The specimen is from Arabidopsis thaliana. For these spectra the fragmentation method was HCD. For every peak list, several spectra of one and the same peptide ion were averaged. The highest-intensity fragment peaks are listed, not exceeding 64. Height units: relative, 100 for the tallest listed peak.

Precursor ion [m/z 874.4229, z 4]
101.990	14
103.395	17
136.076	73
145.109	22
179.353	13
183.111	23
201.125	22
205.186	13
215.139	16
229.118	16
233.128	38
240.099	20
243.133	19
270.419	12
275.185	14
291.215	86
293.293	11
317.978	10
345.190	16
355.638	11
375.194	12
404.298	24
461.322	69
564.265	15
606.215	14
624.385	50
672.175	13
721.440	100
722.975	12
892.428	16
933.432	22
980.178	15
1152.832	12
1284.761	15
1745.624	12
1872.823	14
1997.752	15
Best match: (itraq4)-AEAGGDGEEEEK(itraq4)YETYEIEVEQPYGLK(itraq4)
Estimated probability: 60%
Other contenders: n/a
Assignments:
101.990	14 (unknown)
103.395	17 (unknown)
136.076	73 (Y immonium)
145.109	22 (cleaved tag)
179.353	13 (unknown)
183.111	23 (unknown)
201.125	22 (internal-EV-CO)
205.186	13 (unknown)
215.139	16 (internal-EI-CO)
229.118	16 (internal-EV)
233.128	38 (unknown)
240.099	20 (unknown)
243.133	19 (internal-EI)
270.419	12 (unknown)
275.185	14 (unknown)
291.215	86 (y(1))
293.293	11 (unknown)
317.978	10 (unknown)
345.190	16 (b(2))
355.638	11 (unknown)
375.194	12 (unknown)
404.298	24 (y(2))
461.322	69 (y(3))
564.265	15 (unknown)
606.215	14 (unknown)
624.385	50 (y(4))
672.175	13 (unknown)
721.440	100 (y(5))
722.975	12 (unknown)
892.428	16 (unknown)
933.432	22 (unknown)
980.178	15 (unknown)
1152.832	12 (unknown)
1284.761	15 (unknown)
1745.624	12 (unknown)
1872.823	14 (unknown)
1997.752	15 (unknown)